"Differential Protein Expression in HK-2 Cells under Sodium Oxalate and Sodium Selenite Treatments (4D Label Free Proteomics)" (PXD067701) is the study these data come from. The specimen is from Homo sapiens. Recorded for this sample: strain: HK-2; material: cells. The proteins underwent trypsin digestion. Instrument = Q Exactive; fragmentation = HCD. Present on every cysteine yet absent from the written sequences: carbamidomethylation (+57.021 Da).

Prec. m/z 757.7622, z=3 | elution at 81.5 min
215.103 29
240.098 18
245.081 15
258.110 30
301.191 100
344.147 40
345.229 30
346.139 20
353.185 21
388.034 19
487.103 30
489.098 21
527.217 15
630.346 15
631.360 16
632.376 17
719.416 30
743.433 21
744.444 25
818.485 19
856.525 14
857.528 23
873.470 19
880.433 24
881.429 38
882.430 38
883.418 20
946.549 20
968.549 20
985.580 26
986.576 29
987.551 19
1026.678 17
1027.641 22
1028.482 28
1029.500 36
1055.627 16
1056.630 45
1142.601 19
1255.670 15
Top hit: KILCEAPVESVVQVSGTVISR (0.60); or AESPSPAPPPGLRGTLDLQVIR (0.05); or other (0.35)
Neutral mass: 2270.265 Da
Peak annotations for the leading candidate: 632.376 = y6, 719.416 = y7, 818.485 = y8, 946.549 = y9